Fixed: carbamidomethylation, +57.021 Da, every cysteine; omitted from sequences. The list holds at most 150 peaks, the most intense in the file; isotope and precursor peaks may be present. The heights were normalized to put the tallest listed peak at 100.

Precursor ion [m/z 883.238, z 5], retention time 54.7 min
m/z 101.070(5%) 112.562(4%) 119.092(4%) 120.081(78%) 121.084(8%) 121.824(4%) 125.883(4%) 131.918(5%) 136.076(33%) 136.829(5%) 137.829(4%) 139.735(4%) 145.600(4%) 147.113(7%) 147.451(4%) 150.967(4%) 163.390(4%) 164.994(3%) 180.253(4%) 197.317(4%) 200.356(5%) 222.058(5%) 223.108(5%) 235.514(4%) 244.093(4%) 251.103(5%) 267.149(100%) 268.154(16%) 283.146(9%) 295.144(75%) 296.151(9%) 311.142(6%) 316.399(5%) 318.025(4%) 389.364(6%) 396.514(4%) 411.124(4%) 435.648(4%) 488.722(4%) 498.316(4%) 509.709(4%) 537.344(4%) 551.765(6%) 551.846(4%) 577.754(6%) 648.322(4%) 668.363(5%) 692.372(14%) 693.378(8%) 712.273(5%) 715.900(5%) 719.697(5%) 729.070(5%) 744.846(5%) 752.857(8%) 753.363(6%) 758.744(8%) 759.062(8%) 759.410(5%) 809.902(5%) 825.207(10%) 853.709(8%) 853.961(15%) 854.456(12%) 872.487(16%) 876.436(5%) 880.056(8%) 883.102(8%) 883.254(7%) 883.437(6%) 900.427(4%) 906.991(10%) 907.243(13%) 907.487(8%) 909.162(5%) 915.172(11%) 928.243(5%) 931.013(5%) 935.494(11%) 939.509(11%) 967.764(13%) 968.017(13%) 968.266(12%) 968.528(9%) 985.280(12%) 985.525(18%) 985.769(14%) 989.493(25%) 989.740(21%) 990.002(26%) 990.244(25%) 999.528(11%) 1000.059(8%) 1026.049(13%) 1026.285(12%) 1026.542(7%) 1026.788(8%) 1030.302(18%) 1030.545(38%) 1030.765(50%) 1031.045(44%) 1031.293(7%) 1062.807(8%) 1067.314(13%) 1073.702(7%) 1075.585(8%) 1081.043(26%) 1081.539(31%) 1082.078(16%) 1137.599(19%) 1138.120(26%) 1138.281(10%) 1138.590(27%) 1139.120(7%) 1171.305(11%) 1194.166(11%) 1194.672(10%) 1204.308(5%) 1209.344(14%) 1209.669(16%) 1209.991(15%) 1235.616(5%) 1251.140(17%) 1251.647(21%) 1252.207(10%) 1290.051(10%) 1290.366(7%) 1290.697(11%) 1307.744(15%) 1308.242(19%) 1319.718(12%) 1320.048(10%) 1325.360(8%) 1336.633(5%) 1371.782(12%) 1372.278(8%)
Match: FFYSDQNVDSRDPVQLNLLYVQARDDILNGSHPVSFDK (about even, 60%)
Neutral mass: 4411.154 Da
Identified fragments:
101.070  imm(Q)
120.081  imm(F)
121.084  imm(F) M+1
136.076  imm(Y)
147.113  y1
267.149  a2
268.154  a2 M+1
295.144  b2
296.151  b2 M+1
692.372  y6
693.378  y6 M+1
999.528  y18++
1081.043  y19++
1081.539  y19++ M+1
1137.599  y20++
1251.140  y22++
1251.647  y22++ M+1

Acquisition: Taxon: Homo sapiens. Enzyme used for proteolysis: trypsin. The method of fragmentation was HCD.